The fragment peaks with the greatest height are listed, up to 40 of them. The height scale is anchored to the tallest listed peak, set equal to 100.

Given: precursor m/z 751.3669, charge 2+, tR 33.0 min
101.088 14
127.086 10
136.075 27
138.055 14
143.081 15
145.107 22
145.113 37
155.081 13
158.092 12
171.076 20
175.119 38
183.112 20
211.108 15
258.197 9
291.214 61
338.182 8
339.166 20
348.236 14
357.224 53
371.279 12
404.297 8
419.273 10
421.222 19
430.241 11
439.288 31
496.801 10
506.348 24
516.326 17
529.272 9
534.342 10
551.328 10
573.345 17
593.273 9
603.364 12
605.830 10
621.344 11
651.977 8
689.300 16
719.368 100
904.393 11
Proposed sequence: (+144.10)-ILYSQC(+57.02)GDVM(+15.99)R
Chance of being right: 99%
Theoretical neutral mass: 1500.7187 Da
Error: +0.4 ppm
Explained intensity: 46%
Bonds covered: 6 of 10
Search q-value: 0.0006
Precursor neutral mass: 1500.719 Da
Order not fixed by the main ion series: S4-C6, G7-D8, V9-M10
What each peak is: 136.075 immonium Y, 158.092 y1-NH3, 175.119 y1, 258.197 b1, 357.224 y3-CH4SO, 371.279 b2, 421.222 y3, 506.348 a3, 516.326 b3-H2O, 529.272 y5-CH4SO, 534.342 b3, 593.273 y5, 603.364 b4-H2O, 719.368 p-CH4SO²⁺, 904.393 y8-CH4SO

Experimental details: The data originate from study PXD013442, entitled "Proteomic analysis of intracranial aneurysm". The sample was obtained from Homo sapiens. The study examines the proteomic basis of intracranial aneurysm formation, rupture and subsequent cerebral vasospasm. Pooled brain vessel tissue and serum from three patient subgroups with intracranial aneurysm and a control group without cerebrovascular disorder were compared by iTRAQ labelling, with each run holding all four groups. Pooled tissue disrupted in liquid nitrogen, lysed in 0.5% SDS/100 mM TEAB, BCA assay; serum pooled and depleted with MARS-14 column; iTRAQ labelling; LC-MS/MS on LTQ Orbitrap. Experimental condition: material: brain vessel tissue; groups in itraq mix: control and three intracranial aneurysm subgroups (pooled). The proteins were cleaved with trypsin. Note that the data were acquired on LTQ Orbitrap with HCD fragmentation.